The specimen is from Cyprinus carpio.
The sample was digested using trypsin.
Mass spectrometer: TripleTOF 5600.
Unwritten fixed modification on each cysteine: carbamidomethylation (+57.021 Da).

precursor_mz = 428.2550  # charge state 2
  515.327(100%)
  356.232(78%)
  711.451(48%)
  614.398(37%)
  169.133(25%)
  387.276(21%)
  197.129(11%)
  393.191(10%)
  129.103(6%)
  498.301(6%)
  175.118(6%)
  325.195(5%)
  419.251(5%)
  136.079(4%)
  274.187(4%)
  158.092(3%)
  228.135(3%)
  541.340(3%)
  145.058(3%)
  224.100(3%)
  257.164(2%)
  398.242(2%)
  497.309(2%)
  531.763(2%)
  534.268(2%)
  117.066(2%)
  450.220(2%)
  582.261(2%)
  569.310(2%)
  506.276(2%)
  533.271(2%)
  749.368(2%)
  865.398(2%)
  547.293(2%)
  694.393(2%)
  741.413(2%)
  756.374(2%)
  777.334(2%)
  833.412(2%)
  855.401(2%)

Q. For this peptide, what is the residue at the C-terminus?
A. R, that is, arginine.

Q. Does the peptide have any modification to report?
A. The answer is no.

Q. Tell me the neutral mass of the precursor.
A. That works out to 854.495 Da: (m/z − 1.00728) × 2.

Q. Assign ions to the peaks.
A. {"a_2": 117.07, "b_2": 145.06, "y_1-NH3": 158.09, "PV-CO internal": 169.13, "y_1": 175.12, "PV internal": 197.13, "b_3-H2O": 224.10, "VQ internal": 228.14, "y_2-NH3": 257.16, "y_2": 274.19, "y_6++": 356.23, "y_3": 387.28, "precursor-H2O++": 419.25, "y_4-NH3": 498.30, "y_4": 515.33, "y_5": 614.40, "y_6": 711.45}

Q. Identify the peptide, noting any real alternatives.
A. GSPVQLVR, 0.99